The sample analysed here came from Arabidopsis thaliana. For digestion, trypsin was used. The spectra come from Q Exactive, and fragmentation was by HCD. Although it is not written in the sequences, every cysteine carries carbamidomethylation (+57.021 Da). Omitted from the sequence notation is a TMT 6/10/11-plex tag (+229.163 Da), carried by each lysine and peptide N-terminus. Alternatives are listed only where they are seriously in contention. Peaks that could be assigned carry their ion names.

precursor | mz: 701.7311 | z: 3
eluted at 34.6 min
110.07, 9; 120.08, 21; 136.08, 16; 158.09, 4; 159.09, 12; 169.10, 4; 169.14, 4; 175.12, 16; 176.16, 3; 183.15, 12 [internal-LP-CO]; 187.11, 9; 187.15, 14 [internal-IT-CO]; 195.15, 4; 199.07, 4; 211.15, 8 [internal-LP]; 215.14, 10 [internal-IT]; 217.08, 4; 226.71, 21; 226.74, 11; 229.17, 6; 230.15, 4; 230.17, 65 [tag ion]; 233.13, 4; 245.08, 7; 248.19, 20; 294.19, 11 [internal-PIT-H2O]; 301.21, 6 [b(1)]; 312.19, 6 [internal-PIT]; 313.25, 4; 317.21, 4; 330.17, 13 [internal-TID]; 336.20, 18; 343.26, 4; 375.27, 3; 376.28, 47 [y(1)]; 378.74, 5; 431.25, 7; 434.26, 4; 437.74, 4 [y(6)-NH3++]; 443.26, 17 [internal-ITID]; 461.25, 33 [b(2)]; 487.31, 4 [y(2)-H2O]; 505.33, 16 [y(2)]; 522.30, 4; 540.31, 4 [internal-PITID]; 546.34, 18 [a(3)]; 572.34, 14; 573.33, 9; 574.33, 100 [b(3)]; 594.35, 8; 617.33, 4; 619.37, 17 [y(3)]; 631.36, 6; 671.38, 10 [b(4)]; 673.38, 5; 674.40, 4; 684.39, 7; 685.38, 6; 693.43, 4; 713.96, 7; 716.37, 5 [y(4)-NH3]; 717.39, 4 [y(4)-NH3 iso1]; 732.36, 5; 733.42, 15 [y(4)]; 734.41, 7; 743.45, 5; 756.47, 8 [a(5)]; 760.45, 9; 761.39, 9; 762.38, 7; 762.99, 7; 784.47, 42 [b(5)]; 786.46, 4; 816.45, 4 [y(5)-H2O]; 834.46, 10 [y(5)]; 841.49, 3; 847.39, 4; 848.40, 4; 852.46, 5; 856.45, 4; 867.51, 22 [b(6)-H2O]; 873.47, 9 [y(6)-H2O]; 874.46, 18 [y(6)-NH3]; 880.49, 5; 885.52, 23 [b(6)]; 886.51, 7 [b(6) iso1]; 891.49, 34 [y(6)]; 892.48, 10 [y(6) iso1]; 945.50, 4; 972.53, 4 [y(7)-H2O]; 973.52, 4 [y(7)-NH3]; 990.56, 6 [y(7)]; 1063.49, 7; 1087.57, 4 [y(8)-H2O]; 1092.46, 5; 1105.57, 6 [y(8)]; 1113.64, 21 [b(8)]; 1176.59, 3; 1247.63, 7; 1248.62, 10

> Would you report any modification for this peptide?
No modification to report.

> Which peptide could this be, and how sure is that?
ACLPITIDVGTNNEK - 0.99